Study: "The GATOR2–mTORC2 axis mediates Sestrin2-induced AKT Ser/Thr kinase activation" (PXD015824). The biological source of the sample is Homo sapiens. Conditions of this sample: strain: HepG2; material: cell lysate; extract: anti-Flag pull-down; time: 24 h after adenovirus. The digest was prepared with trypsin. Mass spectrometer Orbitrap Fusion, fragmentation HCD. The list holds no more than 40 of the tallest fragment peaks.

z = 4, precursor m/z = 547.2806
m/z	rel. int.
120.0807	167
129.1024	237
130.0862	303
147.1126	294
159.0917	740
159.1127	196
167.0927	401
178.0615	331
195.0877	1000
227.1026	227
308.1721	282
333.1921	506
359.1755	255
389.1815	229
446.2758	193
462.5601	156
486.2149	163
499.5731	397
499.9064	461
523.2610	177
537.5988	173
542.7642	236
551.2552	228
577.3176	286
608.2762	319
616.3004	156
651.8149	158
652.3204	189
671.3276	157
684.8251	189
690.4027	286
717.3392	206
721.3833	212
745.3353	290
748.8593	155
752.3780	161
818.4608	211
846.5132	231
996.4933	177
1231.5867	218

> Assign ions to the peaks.
imm(F) (120.0807), y1-H2O (129.1024), y1-NH3 (130.0862), y1 (147.1126), imm(W) (159.0917), a2 (167.0927), b2 (195.0877), internal-PE (227.1026), b3 (308.1721), y2 (333.1921), y3 (446.2758), b9 2+ (486.2149), b13 3+ (499.5731), b13 3+ iso1 (499.9064), a5 (523.2610), b10 2+ (542.7642), b5 (551.2552), y4 (577.3176), b6 (608.2762), b11 2+ (616.3004), b12 2+ (684.8251), y5 (690.4027), a7 (717.3392), y11 2+ (721.3833), b7 (745.3353), b13 2+ (748.8593), internal-PELFHQ (752.3780), y6 (818.4608), b11 (1231.5867)

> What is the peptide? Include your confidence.
* GHLENGHPELFHQLMLWK, probability 99%

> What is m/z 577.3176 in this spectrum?
The signal at m/z 577.3176 is annotated y4: the last 4 residues (MLWK), charge 1+.

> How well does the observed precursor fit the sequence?
Calculated m/z 547.2796 implies an error of +1.9 ppm.

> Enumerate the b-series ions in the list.
b2, b3, b5, b6, b7, b9, b10, b11, b12 and b13.